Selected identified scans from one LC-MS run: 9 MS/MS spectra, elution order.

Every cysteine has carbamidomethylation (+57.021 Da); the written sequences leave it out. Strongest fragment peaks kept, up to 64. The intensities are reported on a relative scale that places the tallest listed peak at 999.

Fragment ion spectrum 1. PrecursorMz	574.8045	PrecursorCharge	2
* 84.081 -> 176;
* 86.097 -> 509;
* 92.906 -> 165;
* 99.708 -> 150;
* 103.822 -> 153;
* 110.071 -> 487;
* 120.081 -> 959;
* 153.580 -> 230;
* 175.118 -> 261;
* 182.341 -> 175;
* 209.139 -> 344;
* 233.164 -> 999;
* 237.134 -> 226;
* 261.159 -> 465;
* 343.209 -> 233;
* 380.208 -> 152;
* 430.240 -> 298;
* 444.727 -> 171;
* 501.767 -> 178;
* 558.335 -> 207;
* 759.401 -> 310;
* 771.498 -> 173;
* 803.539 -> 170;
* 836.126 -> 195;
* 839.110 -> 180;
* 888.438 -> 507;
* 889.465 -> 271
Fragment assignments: 84.08 [K-NH3 immonium], 86.10 [L/I immonium], 120.08 [F immonium], 175.12 [y1], 233.16 [a2], 261.16 [b2], 343.21 [y3], 380.21 [y7^2], 430.24 [y4], 444.73 [y8^2], 558.34 [y5], 759.40 [y7], 888.44 [y8]
Proposed sequence: FLESNKSPAR (prob. 99%)
Mods: none
Bonds covered: 6 of 9
Protein's organism: Nitrospira moscoviensis

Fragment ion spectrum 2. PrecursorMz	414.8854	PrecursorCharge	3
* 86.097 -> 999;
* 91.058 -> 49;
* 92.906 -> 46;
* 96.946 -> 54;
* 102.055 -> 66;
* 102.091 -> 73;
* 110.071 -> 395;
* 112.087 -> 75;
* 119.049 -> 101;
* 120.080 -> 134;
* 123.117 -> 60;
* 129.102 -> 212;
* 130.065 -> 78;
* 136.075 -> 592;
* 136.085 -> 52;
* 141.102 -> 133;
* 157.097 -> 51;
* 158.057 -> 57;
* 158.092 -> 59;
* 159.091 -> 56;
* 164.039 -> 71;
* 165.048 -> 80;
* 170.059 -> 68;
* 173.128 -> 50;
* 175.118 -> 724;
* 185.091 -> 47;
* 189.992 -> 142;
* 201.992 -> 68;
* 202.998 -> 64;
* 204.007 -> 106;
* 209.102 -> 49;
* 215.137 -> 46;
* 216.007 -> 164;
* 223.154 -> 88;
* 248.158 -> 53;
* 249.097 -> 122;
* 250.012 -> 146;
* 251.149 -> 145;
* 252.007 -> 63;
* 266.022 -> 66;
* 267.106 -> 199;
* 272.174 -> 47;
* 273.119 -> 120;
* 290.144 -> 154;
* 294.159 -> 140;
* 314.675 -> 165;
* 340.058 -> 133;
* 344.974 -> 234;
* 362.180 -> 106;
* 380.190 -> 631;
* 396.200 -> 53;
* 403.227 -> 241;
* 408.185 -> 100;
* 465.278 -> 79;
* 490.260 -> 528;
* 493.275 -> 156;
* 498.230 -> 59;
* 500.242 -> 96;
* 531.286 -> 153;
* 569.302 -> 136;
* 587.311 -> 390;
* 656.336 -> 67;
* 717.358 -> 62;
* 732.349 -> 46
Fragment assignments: 86.10 [L/I immonium], 102.06 [E immonium], 110.07 [H immonium], 112.09 [R-NH3 immonium], 136.08 [Y immonium], 157.10 [internal-PS-CO], 158.09 [y1-NH3], 175.12 [y1], 185.09 [internal-PS], 215.14 [a2], 223.15 [internal-HL-CO], 249.10 [internal-EH-H2O], 251.15 [internal-HL], 267.11 [internal-EH], 273.12 [y2-NH3], 290.14 [y2], 294.16 [y5^2], 362.18 [b3-H2O], 380.19 [b3], 403.23 [y3], 465.28 [a4], 490.26 [y4], 493.28 [b4], 569.30 [y5-H2O], 587.31 [y5], 656.34 [b5]
Proposed sequence: LEHLYPSLDR (prob. 99%)
Mods: none
Bonds covered: 7 of 9
Protein's organism: Nitrospira moscoviensis

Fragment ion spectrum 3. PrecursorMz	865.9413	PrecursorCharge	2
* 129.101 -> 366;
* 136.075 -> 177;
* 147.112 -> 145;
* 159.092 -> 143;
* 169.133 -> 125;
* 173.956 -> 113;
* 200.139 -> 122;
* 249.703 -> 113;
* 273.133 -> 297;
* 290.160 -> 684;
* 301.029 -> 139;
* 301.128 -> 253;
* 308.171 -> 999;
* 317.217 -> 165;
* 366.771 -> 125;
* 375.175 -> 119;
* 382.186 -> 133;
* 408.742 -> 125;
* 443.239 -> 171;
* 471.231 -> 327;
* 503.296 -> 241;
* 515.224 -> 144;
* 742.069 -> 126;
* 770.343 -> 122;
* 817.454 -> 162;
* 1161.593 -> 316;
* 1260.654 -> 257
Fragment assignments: 129.10 [y1-H2O], 136.08 [Y immonium], 147.11 [y1], 159.09 [W immonium], 273.13 [internal-HY-CO], 290.16 [b3-H2O], 301.13 [internal-HY], 308.17 [b3], 317.22 [y3], 443.24 [a4], 471.23 [b4], 503.30 [y4], 515.22 [internal-HYVD], 817.45 [y8], 1161.59 [y12], 1260.65 [y13]
Proposed sequence: GIHYVDAGTSGGIWGLK (prob. 90%)
Mods: none
Bonds covered: 7 of 16
Protein's organism: Nitrospira moscoviensis

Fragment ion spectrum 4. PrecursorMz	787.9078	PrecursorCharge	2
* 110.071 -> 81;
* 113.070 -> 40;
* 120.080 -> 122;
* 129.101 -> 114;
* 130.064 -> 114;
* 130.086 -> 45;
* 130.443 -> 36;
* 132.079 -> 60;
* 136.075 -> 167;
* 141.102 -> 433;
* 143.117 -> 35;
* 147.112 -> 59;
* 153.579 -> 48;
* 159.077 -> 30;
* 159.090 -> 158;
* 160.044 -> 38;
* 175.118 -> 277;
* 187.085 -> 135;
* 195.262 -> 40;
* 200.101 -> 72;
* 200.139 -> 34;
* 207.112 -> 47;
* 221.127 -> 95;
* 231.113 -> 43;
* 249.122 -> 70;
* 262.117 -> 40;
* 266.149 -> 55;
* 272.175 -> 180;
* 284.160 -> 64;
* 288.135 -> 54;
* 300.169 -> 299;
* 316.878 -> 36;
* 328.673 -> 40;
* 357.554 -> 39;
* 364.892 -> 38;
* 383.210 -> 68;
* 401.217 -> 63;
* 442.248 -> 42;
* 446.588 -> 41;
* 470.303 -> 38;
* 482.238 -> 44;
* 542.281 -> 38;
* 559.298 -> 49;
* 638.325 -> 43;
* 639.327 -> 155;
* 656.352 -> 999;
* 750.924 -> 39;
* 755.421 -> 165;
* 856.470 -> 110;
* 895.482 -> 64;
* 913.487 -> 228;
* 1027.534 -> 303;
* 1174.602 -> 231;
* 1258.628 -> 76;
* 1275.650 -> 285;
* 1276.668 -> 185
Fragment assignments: 159.09 [W immonium], 175.12 [y1], 272.18 [a2], 300.17 [b2], 559.30 [y5-H2O], 638.33 [y11^2], 1258.63 [y11-NH3], 1275.65 [y11]
Proposed sequence: LWNIERGETAVMR (prob. 90%)
Mods: none
Bonds covered: 2 of 12
Protein's organism: Nitrospira moscoviensis

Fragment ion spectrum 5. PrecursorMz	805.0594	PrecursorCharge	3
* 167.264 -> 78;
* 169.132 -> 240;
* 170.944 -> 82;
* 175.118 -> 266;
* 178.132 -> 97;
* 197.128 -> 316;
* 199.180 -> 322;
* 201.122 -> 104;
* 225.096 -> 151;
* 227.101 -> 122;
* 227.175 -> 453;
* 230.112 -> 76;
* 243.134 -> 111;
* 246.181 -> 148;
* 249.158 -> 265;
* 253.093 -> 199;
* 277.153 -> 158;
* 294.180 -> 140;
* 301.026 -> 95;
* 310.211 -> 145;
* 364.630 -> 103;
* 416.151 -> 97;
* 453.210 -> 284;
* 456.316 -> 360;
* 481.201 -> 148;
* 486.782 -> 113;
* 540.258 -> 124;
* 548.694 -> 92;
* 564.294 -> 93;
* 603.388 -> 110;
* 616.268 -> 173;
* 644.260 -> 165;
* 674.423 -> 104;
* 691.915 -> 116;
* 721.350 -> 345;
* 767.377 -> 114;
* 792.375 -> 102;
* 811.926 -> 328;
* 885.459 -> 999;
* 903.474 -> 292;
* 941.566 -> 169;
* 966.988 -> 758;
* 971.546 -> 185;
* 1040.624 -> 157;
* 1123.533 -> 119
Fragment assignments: 175.12 [y1], 201.12 [a2], 416.15 [internal-DHY], 453.21 [a4], 481.20 [b4], 616.27 [a5], 644.26 [b5], 811.93 [y15^2], 885.46 [y16^2], 903.47 [y9], 966.99 [y17^2]
Proposed sequence: LDDHYFGYMVLRPTGMATIGR (prob. 90%)
Mods: none
Bonds covered: 5 of 20
Protein's organism: Nitrospira moscoviensis

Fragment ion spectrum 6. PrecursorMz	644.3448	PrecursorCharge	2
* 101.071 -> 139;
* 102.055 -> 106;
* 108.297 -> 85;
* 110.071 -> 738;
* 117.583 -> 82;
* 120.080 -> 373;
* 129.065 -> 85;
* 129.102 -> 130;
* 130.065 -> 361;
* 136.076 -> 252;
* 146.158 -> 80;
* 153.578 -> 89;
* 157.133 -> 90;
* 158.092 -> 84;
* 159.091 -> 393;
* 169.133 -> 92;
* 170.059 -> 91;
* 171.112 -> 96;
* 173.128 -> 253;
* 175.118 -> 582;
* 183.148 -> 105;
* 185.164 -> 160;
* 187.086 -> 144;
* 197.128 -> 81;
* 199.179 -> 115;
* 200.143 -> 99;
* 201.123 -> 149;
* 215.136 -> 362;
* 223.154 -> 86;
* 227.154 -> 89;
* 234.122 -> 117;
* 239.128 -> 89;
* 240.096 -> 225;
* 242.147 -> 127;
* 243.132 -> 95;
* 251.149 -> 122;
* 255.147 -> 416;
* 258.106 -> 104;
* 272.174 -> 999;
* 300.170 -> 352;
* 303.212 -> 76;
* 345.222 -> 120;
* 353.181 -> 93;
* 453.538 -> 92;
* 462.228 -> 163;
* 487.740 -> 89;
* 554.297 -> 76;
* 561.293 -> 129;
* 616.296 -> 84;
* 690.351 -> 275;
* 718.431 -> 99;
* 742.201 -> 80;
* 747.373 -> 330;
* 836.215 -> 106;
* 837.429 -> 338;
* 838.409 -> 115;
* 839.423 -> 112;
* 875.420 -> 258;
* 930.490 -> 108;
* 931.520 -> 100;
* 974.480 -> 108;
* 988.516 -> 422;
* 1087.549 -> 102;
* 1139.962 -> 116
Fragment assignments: 101.07 [Q immonium], 102.06 [E immonium], 158.09 [y1-NH3], 159.09 [W immonium], 175.12 [y1], 272.17 [a2], 300.17 [b2], 462.23 [y4], 561.29 [y5], 747.37 [y6], 875.42 [y7], 988.52 [y8]
Proposed sequence: WIIQWVASER (prob. 99%)
Mods: none
Bonds covered: 6 of 9
Protein's organism: Nitrospira moscoviensis

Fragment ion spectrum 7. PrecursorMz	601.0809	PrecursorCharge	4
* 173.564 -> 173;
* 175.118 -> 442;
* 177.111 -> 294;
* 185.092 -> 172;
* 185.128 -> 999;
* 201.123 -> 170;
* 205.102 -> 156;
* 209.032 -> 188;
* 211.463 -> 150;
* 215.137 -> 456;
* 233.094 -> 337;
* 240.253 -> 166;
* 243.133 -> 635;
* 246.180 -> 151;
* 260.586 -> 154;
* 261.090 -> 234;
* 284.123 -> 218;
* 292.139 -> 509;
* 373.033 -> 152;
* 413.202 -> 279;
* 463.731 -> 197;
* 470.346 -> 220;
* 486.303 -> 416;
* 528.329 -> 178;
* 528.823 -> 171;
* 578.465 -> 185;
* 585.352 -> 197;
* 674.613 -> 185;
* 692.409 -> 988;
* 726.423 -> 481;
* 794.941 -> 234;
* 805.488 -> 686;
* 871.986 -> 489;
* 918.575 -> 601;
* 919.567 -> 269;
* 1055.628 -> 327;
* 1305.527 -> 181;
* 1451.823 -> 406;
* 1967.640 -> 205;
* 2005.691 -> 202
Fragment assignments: 175.12 [y1], 185.13 [b2], 205.10 [internal-MT-CO], 215.14 [internal-LE-CO], 233.09 [internal-MT], 243.13 [internal-LE], 261.09 [internal-EM], 284.12 [internal-PDA], 292.14 [internal-PGH], 528.33 [y9^2], 692.41 [y6], 726.42 [y13^2], 794.94 [y14^2], 805.49 [y7], 871.99 [y16^2], 918.58 [y8], 1055.63 [y9], 1451.82 [y13]
Proposed sequence: LALEMTPGHPDALHLLGLLAYR (prob. 90%)
Mods: none
Bonds covered: 9 of 21
Protein's organism: Nitrospira moscoviensis

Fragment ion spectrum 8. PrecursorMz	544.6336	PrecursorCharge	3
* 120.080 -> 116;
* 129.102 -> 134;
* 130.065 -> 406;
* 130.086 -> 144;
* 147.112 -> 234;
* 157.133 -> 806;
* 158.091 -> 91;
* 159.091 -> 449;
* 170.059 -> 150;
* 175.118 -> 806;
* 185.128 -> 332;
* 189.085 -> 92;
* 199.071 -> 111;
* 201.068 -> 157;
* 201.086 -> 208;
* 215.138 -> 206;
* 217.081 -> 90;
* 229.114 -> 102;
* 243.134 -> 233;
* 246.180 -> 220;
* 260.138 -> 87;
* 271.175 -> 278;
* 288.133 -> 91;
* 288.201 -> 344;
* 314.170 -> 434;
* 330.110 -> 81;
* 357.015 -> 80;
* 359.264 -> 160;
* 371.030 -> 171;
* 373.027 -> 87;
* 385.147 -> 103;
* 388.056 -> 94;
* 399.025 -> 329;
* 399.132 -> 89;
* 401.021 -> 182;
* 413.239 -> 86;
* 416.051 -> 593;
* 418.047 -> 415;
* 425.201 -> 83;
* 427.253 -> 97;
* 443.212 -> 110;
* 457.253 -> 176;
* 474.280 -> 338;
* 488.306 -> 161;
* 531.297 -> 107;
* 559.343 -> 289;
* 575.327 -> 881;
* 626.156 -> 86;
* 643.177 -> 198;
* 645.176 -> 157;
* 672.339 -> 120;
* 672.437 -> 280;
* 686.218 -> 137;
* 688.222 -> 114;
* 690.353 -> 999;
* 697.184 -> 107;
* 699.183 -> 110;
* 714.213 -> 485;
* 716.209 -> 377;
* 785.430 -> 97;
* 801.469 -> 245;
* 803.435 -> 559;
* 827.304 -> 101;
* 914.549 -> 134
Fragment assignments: 129.10 [y1-H2O], 130.09 [y1-NH3], 147.11 [y1], 157.13 [a2], 185.13 [b2], 246.18 [y2], 314.17 [b3], 359.26 [y3], 413.24 [internal-AELV], 427.25 [internal-LELA], 443.21 [internal-ELAE], 488.31 [y4], 559.34 [y5], 801.47 [y7], 914.55 [y8]
Proposed sequence: AIESMSVLELAELVK (prob. 99%)
Mods: none
Bonds covered: 9 of 14
Protein's organism: Nitrospira moscoviensis

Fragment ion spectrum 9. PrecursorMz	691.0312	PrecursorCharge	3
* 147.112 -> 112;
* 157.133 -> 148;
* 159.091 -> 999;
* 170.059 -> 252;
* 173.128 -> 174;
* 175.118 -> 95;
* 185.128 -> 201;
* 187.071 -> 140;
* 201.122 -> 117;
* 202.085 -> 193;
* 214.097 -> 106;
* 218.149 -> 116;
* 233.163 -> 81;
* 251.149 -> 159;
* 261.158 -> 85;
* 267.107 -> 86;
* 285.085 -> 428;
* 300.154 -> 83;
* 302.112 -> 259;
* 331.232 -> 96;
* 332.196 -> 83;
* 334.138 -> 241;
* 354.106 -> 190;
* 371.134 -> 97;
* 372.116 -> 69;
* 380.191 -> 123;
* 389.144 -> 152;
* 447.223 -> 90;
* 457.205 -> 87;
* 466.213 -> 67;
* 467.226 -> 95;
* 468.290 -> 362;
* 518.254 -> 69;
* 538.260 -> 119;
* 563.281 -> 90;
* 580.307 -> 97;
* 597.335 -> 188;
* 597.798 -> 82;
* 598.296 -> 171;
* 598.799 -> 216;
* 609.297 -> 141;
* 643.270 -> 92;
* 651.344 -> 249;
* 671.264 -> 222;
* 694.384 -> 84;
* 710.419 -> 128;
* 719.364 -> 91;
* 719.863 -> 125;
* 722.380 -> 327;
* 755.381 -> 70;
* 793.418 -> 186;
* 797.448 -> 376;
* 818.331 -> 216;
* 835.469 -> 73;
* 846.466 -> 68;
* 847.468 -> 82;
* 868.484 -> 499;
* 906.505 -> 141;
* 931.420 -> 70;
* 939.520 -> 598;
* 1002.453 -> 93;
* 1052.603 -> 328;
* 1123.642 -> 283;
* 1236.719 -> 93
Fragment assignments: 147.11 [y1], 157.13 [internal-LA-CO], 159.09 [W immonium], 185.13 [internal-LA], 187.07 [internal-GE], 201.12 [y2-NH3], 218.15 [y2], 233.16 [internal-FL-CO], 251.15 [internal-HL], 261.16 [internal-FL], 267.11 [internal-EH], 300.15 [internal-LGE], 302.11 [b2], 331.23 [y3], 332.20 [internal-FLA], 334.14 [internal-GEF], 371.13 [b3-H2O], 380.19 [internal-LEH], 389.14 [b3], 447.22 [internal-LGEF], 468.29 [y4], 580.31 [y5-NH3], 597.34 [y5], 710.42 [y6], 797.45 [y7], 868.48 [y8], 939.52 [y9], 1052.60 [y10], 1123.64 [y11], 1236.72 [y12]
Proposed sequence: WDSLGEFLALAASLEHLAK (prob. 99%)
Mods: none
Bonds covered: 14 of 18
Protein's organism: Nitrospira moscoviensis

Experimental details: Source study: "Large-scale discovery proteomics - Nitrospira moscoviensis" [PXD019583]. The sample derives from Nitrospira moscoviensis. Recorded for this sample: run type: fraction series; strain: M-1; genome: NZ_CP011801.1; material: cells; medium: NOB mineral salts medium with nitrite; setting: membrane bioreactor, steady state; extract: soluble protein fraction, high pH reversed-phase fractionated; fraction: high pH fraction 8. enzyme=trypsin. The measurements were made on Q Exactive.